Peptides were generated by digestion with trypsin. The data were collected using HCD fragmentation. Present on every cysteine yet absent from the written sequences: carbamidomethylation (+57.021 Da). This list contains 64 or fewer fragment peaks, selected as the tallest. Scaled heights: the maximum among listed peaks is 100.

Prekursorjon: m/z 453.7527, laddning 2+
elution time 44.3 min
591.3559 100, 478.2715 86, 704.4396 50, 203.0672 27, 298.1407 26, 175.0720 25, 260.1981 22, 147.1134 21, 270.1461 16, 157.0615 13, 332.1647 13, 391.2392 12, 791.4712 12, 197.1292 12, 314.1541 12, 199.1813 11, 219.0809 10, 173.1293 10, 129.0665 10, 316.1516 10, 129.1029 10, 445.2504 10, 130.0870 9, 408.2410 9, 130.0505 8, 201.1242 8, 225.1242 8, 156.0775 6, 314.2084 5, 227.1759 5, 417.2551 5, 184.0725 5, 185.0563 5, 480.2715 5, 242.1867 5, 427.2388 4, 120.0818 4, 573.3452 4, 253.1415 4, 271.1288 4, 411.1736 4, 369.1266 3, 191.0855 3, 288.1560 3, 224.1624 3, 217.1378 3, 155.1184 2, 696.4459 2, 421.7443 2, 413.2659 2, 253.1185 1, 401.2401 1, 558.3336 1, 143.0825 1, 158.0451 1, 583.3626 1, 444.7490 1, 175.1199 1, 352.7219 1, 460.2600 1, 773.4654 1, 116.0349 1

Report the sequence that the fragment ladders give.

Precursor neutral mass is 905.491 Da (m/z 453.7527, charge state 2+).

The y-ion series, read from the C-terminus, with a start of 19.018 (water plus a proton):
y1 147.1134: +128.0956 = K
y2 260.1981: +113.0847 = L/I
y3 391.2392: +131.0411 = M
y4 478.2715: +87.0323 = S
y5 591.3559: +113.0844 = L/I
y6 704.4396: +113.0837 = L/I
y7 791.4712: +87.0316 = S
From the last y ion to the intact peptide (MH+): 115.03 = maybe D

In the b series, reading runs from the N-terminus and begins at a proton (1.007):
b2 203.0672: +202.0599 = tentatively A + M, or D + S, order unknown
b3 316.1516: +113.0844 = L/I

Putting the steps together: (115.03 Da)SLLSMLK. This is not a full sequence. Any L could be I.

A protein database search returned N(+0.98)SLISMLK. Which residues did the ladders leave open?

- N(+0.98): calculated 115.027, observed 115.03
Its calculated mass is 905.489 Da, and the precursor gives 905.491.

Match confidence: 0.99
Marked peaks: y1-H2O = 129.10 | y1-NH3 = 130.09 | y1 = 147.11 | SL-CO internal = 173.13 | a2 = 175.07 | b2-H2O = 185.06 | SM-CO internal = 191.09 | LI-CO internal = 199.18 | SL internal = 201.12 | b2 = 203.07 | SM internal = 219.08 | LI internal = 227.18 | y2-H2O = 242.19 | y2 = 260.20 | a3 = 288.16 | b3-H2O = 298.14 | ISM-H2O internal = 314.15 | SLI internal = 314.21 | b3 = 316.15 | ISM internal = 332.16 | y6^2 = 352.72 | y3 = 391.24 | SLIS internal = 401.24 | precursor-H2O^2 = 444.75 | LISM internal = 445.25 | y4-H2O = 460.26 | y4 = 478.27 | y5-H2O = 573.35 | y5 = 591.36 | y6 = 704.44 | y7-H2O = 773.47 | y7 = 791.47